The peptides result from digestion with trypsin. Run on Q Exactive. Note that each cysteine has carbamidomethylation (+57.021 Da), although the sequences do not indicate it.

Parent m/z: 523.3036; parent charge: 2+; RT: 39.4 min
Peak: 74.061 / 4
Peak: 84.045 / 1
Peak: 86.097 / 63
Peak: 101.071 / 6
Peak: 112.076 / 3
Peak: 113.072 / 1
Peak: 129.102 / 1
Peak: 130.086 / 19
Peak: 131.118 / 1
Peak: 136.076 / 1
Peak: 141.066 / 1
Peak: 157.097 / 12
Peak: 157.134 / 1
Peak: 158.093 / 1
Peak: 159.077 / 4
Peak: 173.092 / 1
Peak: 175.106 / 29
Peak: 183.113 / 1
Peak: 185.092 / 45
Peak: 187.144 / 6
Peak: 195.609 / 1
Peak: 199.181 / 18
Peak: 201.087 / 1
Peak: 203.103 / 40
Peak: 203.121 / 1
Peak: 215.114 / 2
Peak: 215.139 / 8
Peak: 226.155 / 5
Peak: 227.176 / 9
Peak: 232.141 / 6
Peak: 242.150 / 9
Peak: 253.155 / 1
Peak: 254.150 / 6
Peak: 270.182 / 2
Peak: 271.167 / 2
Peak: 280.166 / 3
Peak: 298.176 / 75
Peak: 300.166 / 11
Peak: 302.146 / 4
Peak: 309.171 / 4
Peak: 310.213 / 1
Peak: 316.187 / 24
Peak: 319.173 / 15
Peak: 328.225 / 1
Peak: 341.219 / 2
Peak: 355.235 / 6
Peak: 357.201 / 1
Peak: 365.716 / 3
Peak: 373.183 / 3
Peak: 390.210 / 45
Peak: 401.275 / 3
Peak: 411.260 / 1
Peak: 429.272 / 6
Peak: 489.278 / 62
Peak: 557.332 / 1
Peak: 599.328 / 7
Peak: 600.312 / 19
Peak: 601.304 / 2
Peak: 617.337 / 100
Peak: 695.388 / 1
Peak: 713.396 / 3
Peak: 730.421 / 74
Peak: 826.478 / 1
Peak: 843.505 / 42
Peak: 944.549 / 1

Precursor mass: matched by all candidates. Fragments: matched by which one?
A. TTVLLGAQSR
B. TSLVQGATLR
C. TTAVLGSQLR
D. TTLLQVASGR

Choose D, TTLLQVASGR.

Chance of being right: 0.99
Annotation: 617.337 y6; 298.176 b3-H2O; 730.421 y7; 86.097 immonium L/I; 489.278 y5; 185.092 b2-H2O; 390.210 y4; 843.505 y8; 203.103 b2; 175.106 a2; 316.187 b3; 600.312 y6-NH3; 199.181 int(LL-CO); 319.173 y3; 300.166 y6-H2O++; 242.150 int(LQ); 227.176 int(LL); 215.139 int(TL); 599.328 y6-H2O; 355.235 int(LLQ); 429.272 b4; 187.144 int(TL-CO); 232.141 y2; 101.071 immonium Q; 74.061 a1; 159.077 int(AS); 309.171 y6++; 302.146 y3-NH3; 373.183 y4-NH3; 713.396 y7-NH3; 401.275 a4; 365.716 y7++; 215.114 y2-NH3; 341.219 int(LQV); 84.045 immonium Q-NH3; 141.066 int(AS-H2O); 826.478 y8-NH3; 411.260 b4-H2O; 158.093 y1-NH3; 328.225 int(TLL); 310.213 int(TLL-H2O); 357.201 y7-NH3++; 557.332 b5; 944.549 y9